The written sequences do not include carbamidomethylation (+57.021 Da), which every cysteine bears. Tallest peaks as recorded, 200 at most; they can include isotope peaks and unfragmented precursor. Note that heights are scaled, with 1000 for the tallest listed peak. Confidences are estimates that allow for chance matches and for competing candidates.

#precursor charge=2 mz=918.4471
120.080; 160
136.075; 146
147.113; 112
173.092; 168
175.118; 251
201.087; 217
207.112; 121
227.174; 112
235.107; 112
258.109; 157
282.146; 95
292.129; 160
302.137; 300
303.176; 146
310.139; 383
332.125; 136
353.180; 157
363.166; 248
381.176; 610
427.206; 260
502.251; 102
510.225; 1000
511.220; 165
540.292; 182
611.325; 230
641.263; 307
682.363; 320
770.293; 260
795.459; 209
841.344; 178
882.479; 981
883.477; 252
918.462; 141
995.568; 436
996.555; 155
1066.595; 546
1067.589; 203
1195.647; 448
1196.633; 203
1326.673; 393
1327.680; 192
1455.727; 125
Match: [Gln->pyro-Glu]-QPTAEMEAISLAALHDR - 99%
Mods: cyclisation to pyroglutamate on the N-terminus | Calculated mass: 1834.8883 Da | Precursor mass error: -4.7 ppm | Explained intensity: 83% | Species: Rattus norvegicus | Precursor neutral mass: 1834.880 Da | Residues the ladder does not order: Q1-T3, H15-D16
What each peak is: 175.118 = y1+; 427.206 = y3+; 540.292 = y4+; 611.325 = y5+; 682.363 = y6+; 795.459 = y7+; 882.479 = y8+; 995.568 = y9+; 1066.595 = y10+; 1195.647 = y11+; 1326.673 = y12+; 1455.727 = y13+; 310.139 = b3+; 381.176 = b4+; 510.225 = b5+; 641.263 = b6+; 770.293 = b7+; 841.344 = b8+; 292.129 = b3-H2O+; 363.166 = b4-H2O+; 282.146 = a3+; 353.180 = a4+; 173.092 = internal-TA; 201.087 = internal-AE; 302.137 = internal-TAE; 332.125 = internal-AEM; 883.477 = y8+ M+1; 1067.589 = y10+ M+1; 1327.680 = y12+ M+1

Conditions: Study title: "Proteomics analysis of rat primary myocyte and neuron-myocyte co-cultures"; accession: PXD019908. Organism of origin: Rattus norvegicus. The study asks how sympathetic neurons affect cardiomyocyte network dynamics and conduction, using neonatal rat cardiomyocyte monocultures and sympathetic stellate neuron–cardiomyocyte co-cultures. Label-free proteomics compared co-cultures with myocyte monocultures. Only the co-culture runs are in this set. Conditions of this sample: material: neonatal cardiomyocyte and sympathetic neuron co-culture cells; treatment: co-culture with sympathetic stellate neurons. Digestion was done with trypsin. Acquisition was done on Q Exactive.